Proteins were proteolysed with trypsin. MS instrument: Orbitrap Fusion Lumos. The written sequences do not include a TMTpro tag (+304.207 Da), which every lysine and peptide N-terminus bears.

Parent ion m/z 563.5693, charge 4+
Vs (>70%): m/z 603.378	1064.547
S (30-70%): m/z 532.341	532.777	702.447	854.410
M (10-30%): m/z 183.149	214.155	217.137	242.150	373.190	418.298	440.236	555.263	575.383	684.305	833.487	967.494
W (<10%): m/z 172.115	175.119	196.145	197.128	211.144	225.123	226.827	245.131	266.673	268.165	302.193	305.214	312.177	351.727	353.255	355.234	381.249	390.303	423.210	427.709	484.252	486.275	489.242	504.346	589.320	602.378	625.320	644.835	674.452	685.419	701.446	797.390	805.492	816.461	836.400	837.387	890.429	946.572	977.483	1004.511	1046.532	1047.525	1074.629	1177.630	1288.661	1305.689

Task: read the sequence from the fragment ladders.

Precursor neutral mass is 2250.248 Da (m/z 563.5693, charge state 4+).

y series, C-terminal end first, starting from the mass of water plus a proton (19.018):
y1 175.119: +156.101 = R
y2 312.177: +137.058 = H
y3 440.236: +128.059 = Q
y4 555.263: +115.027 = D
y5 684.305: +129.042 = E
y6 797.390: +113.085 = L/I
y7 854.410: +57.020 = G
y8 967.494: +113.084 = L/I
y9 1064.547: +97.053 = P
y10 1177.630: +113.083 = L/I
y11 1305.689: +128.059 = Q
End of the y ladder to MH+: 945.57 = a stretch of undetermined residues

From a start of one proton (1.007), the b ions read from the N-terminal end:
b1 418.298: +417.291 = L/I with the terminal +304.21
b2 532.341: +114.043 = N
b3 603.378: +71.037 = A
b4 702.447: +99.069 = V
b5 833.487: +131.040 = M
b6 946.572: +113.085 = L/I
b7 1074.629: +128.057 = Q

The spectrum is assigned to LNAVMIQIPIGLEDQHR, calculated mass 2250.248 Da. The masses do not tell L from I, so that choice is not read from the ladders.

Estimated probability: 99%
Peak assignments: 603.378 = b3+, 1064.547 = y9+, 532.341 = b2+, 854.410 = y7+, 702.447 = b4+, 532.777 = y9++, 373.190 = int. MIQ, 242.150 = int. IQ, 833.487 = b5+, 440.236 = y3+, 183.149 = int. IP-CO, 217.137 = int. MI-CO, 575.383 = a3+, 967.494 = y8+, 418.298 = b1+, 214.155 = int. IQ-CO, 684.305 = y5+, 555.263 = y4+, 245.131 = int. MI, 1177.630 = y10+, 427.709 = y7++, 175.119 = y1+, 674.452 = a4+, 589.320 = y10++, 211.144 = int. IP, 797.390 = y6+, 268.165 = int. PIG, 1047.525 = y9-NH3+, 312.177 = y2+, 484.252 = y8++, 305.214 = tag ion, 504.346 = a2+, 837.387 = y7-NH3+, 1046.532 = y9-H2O+, 390.303 = a1+, 946.572 = b6+, 355.234 = int. IQI, 381.249 = int. IPIG, 423.210 = y3-NH3+, 685.419 = b4-NH3+, 486.275 = int. MIQI, 625.320 = int. PIGLED, 1074.629 = b7+, 644.835 = y11-NH3++, 816.461 = b5-NH3+, 836.400 = y7-H2O+, 1288.661 = y11-NH3+, 1305.689 = y11+, 805.492 = a5+